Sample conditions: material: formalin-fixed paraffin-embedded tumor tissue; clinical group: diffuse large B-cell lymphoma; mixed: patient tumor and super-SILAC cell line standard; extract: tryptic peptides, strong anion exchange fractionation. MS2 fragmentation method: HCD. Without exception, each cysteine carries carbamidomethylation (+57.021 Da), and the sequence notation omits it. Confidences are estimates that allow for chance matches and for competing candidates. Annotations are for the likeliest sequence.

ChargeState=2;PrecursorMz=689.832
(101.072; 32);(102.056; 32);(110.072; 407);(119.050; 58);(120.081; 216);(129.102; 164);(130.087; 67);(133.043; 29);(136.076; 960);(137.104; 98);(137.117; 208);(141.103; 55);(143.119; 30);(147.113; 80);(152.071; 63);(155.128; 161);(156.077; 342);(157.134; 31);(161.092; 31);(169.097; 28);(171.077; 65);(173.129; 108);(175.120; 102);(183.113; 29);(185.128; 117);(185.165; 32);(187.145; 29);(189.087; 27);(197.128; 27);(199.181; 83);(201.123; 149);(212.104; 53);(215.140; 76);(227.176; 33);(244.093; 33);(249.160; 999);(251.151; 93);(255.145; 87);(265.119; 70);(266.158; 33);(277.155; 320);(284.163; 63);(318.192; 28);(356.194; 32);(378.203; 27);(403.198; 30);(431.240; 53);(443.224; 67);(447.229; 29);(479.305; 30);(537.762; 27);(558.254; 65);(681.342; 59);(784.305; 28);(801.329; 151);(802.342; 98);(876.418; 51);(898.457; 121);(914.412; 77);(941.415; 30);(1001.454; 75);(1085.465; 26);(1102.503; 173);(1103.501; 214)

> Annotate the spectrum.
156.077 is y1 +H, 255.145 is y2 +V, 356.194 is y3 +T, 443.224 is y4 +S, 558.254 is y5 +D, 801.329 is y7 +NE, 914.412 is y8 +L, 1001.454 is y9 +S, 1102.503 is y10 +T, 277.155 is b2 +YI, 378.203 is b3 +T, 784.305 is y7-NH3, 1085.465 is y10-NH3, 447.229 is b4-H2O, 249.160 is a2, 161.092 is internal TS-CO, 171.077 is internal TS-H2O, 173.129 is internal SL-CO, 183.113 is internal SL-H2O, 187.145 is internal IT-CO, 189.087 is internal TS, 197.128 is internal IT-H2O, 201.123 is internal SL, 215.140 is internal IT, 244.093 is internal NE, 102.056 is E immonium, 110.072 is H immonium, 136.076 is Y immonium, 1103.501 is y10 isotope

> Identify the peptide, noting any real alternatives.
YITSLNEDSTVH
Probability correct: 99%

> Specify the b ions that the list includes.
b2 and b3.

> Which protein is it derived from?
C-1-tetrahydrofolate synthase, cytoplasmic (MTHFD1, P11586), residues 84 to 95.